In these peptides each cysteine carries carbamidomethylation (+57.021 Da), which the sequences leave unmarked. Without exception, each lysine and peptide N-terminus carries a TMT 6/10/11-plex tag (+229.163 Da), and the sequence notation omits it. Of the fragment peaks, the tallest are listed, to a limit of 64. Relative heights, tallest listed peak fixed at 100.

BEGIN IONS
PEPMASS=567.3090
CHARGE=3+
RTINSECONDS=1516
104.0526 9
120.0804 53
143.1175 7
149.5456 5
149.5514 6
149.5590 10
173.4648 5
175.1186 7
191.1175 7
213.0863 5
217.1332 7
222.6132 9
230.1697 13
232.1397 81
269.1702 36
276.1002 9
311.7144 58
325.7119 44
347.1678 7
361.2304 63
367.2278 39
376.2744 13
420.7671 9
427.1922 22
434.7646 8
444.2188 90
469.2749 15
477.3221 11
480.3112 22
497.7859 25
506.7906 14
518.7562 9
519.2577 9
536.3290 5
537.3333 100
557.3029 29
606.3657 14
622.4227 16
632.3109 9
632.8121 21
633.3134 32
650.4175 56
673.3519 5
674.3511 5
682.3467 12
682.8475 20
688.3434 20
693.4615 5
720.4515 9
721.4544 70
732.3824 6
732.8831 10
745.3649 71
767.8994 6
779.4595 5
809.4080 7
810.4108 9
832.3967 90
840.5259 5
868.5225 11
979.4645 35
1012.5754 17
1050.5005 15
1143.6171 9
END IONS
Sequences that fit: {"HIGIAFSGMIPDGR": "99%"}
Modified residues: only the fixed ones; Formula: C73[13C]4H123N20[15N]O20S; Cleavages seen: 13 of 13; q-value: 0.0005; Neutral mass: 1698.905 Da
Peak annotations: {"b(3)": 537.3333, "y(8)": 832.3967, "y(4)": 444.2188, "y(2)": 232.1397, "y(7)": 745.3649, "b(5)": 721.4544, "b(5)^2": 361.2304, "b(4)": 650.4175, "immonium F": 120.0804, "b(4)^2": 325.7119, "b(1)": 367.2278, "b(3)^2": 269.1702, "y(9)": 979.4645, "y(5)": 557.3029, "b(8)-H2O^2": 497.7859, "b(2)": 480.3112, "y(4)-NH3": 427.1922, "y(6)": 688.3434, "b(8)": 1012.5754, "a(4)": 622.4227, "y(10)": 1050.5005, "b(7)-H2O^2": 469.2749, "b(8)^2": 506.7906, "tag ion": 230.1697, "b(6)": 868.5225, "b(9)": 1143.6171, "immonium M": 104.0526, "internal SGM": 276.1002, "y(4)^2": 222.6132, "b(6)^2": 434.7646, "y(1)": 175.1186, "y(3)": 347.1678, "a(6)": 840.5259, "a(5)": 693.4615, "internal PD": 213.0863}

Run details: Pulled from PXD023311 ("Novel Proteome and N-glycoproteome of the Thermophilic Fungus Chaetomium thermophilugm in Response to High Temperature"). The sample analysed here came from Thermochaetoides thermophila. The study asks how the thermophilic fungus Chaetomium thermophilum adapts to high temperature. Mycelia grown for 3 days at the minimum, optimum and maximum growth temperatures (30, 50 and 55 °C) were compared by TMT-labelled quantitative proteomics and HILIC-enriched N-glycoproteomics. Experimental condition: strain: CGMCC 3.17990; material: mycelium; medium: CCM medium; time: 3 days growth; temperature: 30, 50 and 55 °C mixed in one TMT set; fraction: 5. Enzymatic digestion was performed using trypsin. Fragmentation by HCD; spectra measured on Q Exactive Plus.